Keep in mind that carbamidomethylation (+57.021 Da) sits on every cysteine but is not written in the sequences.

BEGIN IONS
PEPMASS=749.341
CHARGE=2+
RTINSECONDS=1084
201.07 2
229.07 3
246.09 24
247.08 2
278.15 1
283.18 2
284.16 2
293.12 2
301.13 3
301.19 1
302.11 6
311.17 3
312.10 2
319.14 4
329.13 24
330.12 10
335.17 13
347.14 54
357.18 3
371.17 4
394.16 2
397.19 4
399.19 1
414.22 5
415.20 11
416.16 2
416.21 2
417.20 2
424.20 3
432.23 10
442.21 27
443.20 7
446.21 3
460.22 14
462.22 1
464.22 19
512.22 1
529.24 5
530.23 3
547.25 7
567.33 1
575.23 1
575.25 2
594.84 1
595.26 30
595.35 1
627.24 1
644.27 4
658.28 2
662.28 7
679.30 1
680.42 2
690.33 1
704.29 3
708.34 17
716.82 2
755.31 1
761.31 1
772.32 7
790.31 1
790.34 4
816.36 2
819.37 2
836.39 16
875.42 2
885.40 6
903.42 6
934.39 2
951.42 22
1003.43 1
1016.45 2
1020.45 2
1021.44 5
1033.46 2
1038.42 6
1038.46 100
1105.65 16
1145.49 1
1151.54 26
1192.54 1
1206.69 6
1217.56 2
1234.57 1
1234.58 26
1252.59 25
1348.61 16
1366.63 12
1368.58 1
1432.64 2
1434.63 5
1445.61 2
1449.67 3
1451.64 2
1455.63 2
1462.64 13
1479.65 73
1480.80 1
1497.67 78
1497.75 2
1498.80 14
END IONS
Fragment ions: y2+ at 278.15 | y3+ at 335.17 | y4+ at 464.22 | y5+ at 595.26 | y6+ at 708.34 | y7+ at 836.39 | y8+ at 951.42 | y9+ at 1038.46 | y10+ at 1151.54 | y11+ at 1252.59 | y12+ at 1366.63 | b2+ at 246.09 | b3+ at 347.14 | b4+ at 460.22 | b5+ at 547.25 | b6+ at 662.28 | b7+ at 790.34 | b8+ at 903.42 | y4-H2O+ at 446.21 | y6-H2O+ at 690.33 | y7-NH3+ at 819.37 | y8-NH3+ at 934.39 | y9-H2O+ at 1020.45 | y9-NH3+ at 1021.44 | y11-H2O+ at 1234.58 | y12-H2O+ at 1348.61 | b2-NH3+ at 229.07 | b3-H2O+ at 329.13 | b4-H2O+ at 442.21 | b4-NH3+ at 443.20 | b5-H2O+ at 529.24 | b5-NH3+ at 530.23 | b6-H2O+ at 644.27 | b9-H2O+ at 1016.45 | b10-H2O+ at 1145.49 | a3+ at 319.14 | a4+ at 432.23 | a8+ at 875.42 | p+ at 1497.67 | internal-DQI at 357.18 | internal-NTIS at 416.21
Candidate: MNTISDQIMEGMK
Chance of being right: 0.99
Calculated mass: 1496.6673 Da; Intensity explained: 71%; Bond coverage: 11 of 12; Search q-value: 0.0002; From protein: GatB/YqeY domain protein (Amuc_0067, B2ULC3); Location: 8-20; Cleavage: one end was not made by the enzyme

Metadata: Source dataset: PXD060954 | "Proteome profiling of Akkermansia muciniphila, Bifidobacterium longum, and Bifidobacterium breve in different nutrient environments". This one is from Akkermansia muciniphila ATCC BAA-835. The sample: strain: ATCC BAA-835; treatment: monoculture; medium: BHI base medium; material: cell pellet; time: 24 h. Enzyme: trypsin. The instrument was timsTOF Pro.